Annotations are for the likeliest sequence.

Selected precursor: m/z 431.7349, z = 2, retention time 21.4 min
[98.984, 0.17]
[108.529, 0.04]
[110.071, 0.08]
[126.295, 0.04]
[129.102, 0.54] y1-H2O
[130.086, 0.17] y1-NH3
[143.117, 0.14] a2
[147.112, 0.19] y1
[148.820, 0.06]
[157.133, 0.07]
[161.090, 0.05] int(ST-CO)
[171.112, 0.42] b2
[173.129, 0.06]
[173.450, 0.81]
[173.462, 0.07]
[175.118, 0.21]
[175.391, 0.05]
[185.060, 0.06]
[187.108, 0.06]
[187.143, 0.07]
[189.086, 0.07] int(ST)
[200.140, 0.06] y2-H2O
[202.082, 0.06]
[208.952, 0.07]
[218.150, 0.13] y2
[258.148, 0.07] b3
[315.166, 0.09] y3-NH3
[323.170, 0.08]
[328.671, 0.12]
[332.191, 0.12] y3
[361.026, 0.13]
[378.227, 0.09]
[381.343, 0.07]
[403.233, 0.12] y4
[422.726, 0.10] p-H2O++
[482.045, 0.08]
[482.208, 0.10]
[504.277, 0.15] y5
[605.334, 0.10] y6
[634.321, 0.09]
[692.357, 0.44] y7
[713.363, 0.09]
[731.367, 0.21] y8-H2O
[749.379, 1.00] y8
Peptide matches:
- IGSTTANAK 99%
Modified residues: none
Chemical formula: C35H63N11O14
Calculated mass: 861.4556 Da
Precursor error: -0.4 ppm
Intensity explained: 59%
From protein: Phosphocarrier, HPr family (CLOSTASPAR_03324, C0D235)
Taxon: [Clostridium] asparagiforme
Measured neutral mass: 861.455 Da

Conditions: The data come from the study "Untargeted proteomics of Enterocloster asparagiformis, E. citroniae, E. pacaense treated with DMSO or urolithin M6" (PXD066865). Sample conditions: material: cell lysate; treatment: vehicle (DMSO); time: 4 h. The proteins had been digested by trypsin. Run on Orbitrap Fusion.